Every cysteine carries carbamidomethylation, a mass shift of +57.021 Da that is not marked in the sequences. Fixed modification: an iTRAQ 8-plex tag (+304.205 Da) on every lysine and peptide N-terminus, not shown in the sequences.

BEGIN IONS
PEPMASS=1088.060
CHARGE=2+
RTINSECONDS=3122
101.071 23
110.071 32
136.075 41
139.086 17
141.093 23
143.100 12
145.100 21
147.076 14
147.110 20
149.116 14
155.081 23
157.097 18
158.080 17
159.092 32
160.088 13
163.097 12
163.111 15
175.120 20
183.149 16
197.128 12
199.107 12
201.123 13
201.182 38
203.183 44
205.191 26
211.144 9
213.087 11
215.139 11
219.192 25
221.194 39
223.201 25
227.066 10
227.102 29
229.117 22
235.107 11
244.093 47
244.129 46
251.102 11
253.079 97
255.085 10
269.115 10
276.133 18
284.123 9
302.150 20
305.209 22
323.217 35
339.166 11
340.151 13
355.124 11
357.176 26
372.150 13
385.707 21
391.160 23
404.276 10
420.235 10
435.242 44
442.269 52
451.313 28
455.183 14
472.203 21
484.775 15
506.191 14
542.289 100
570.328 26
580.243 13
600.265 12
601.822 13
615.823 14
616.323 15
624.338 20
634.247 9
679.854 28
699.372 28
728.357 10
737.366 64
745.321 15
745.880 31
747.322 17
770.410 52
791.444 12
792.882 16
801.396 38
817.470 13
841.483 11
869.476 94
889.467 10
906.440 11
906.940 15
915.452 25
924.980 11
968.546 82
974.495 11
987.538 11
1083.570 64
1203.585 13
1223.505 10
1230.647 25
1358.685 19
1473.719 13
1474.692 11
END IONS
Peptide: HQEAVVDFQDQIDILT (0.99)
PTMs: only the fixed ones | Formula: C89[13C]7H151N24[15N]O32 | Cleavages seen: 12 of 15 | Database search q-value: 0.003 | Source protein: Paramyosin (C7M84_006921, A0A3R7QCP1) | Protein's organism: Penaeus vannamei | Measured neutral mass: 2174.105 Da | Termini: one end was not made by the enzyme | Order not shown by the fragments: I12-D13, I14-T16
Fragment matches: {"101.071": "immonium Q", "110.071": "immonium H", "215.139": "y2-H2O+", "357.176": "internal DQI", "372.150": "internal QDQ", "391.160": "internal DFQ", "442.269": "b1+", "472.203": "internal DQID", "506.191": "internal DFQD", "570.328": "b2+", "615.823": "b8++", "616.323": "b8++ isotope", "679.854": "b9++", "699.372": "b3+", "728.357": "b10-H2O++", "737.366": "b10++", "770.410": "b4+", "792.882": "b11-NH3++", "801.396": "b11++", "841.483": "a5+", "869.476": "b5+", "906.440": "b13-H2O++", "906.940": "b13-NH3++", "915.452": "b13++", "968.546": "b6+", "1083.570": "b7+", "1230.647": "b8+", "1358.685": "b9+", "1473.719": "b10+"}

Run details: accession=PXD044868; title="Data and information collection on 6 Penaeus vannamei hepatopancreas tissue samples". This sample is of Penaeus vannamei origin. Experimental condition: material: hepatopancreas; treatment: white spot syndrome virus infection; time: 12 h post infection. Digestion: trypsin. Instrument: Q Exactive HF.